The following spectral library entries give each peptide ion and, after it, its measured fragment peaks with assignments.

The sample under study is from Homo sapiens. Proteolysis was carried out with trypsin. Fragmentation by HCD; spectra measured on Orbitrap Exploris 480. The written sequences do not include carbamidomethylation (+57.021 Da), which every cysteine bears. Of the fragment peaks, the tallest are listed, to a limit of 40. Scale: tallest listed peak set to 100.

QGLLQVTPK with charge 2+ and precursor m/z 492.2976
120.081 14
129.102 23 y1-H2O
147.113 22 y1
168.077 10 b2-H2O
169.134 12
186.087 17 b2
199.181 8
226.155 16 y2-H2O
242.150 12 int(LQ)
244.165 94 y2
282.144 11 b3-NH3
299.171 17 b3
345.212 40 y3
367.236 16
395.230 14 b4-NH3
426.272 8 y4-H2O
436.734 57
444.282 29 y4
459.570 9
460.248 8
474.786 13
483.292 100 prec-H2O^2+
522.301 11 b5-H2O
523.285 13 b5-NH3
542.266 21
554.330 8 y5-H2O
555.315 26 y5-NH3
572.340 57 y5
621.377 12 b6-H2O
622.369 9
659.386 9
685.425 46 y6
698.308 8
704.413 13
722.419 18 b7-H2O
775.411 15
798.511 11 y7
813.453 8
855.527 18 y8
872.462 18
Match confidence: almost certain